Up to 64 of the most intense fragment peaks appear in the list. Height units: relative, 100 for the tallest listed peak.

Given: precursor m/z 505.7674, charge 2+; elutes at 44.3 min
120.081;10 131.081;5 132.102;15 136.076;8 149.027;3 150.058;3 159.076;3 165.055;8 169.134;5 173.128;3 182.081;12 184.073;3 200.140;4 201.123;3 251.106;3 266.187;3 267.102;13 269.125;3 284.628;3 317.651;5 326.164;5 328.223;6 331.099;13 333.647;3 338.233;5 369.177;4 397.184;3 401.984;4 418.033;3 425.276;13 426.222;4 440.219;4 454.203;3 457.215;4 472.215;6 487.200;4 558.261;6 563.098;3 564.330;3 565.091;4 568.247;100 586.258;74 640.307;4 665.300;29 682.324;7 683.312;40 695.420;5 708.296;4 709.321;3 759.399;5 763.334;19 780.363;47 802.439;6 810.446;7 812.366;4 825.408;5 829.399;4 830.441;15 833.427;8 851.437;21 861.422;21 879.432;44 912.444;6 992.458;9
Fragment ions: 132.102 [y1 +L]; 328.223 [y3 +PV]; 425.276 [y4 +P]; 695.420 [y6 +RN]; 810.446 [y7 +D]; 472.215 [b4]; 586.258 [b5 +N]; 683.312 [b6 +P]; 780.363 [b7 +P]; 879.432 [b8 +V]; 440.219 [b8++]; 454.203 [b4-H2O]; 568.247 [b5-H2O]; 284.628 [b5-H2O++]; 665.300 [b6-H2O]; 333.647 [b6-NH3++]; 763.334 [b7-NH3]; 861.422 [b8-H2O]; 558.261 [a5]; 851.437 [a8]; 457.215 [internal ADRN]
Top hit: EADRNPPVL 99%
PTMs: none; Formula: C43H71N13O15; Calculated mass: 1009.5193 Da; Mass error: +1.0 ppm; Matched intensity: 67%; Backbone bonds with an ion: 7 of 8; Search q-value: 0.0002; Taxon: Homo sapiens

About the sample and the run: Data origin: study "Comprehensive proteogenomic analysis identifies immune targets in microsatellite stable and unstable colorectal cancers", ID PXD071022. Material from Homo sapiens was analysed. Sample conditions: material: primary tumor tissue (rectum); clinical group: rectum adenocarcinoma; extract: HLA class I peptides (W6/32 immunoprecipitation). The experiment did not involve protease digestion of the sample. Data acquired on Orbitrap Ascend.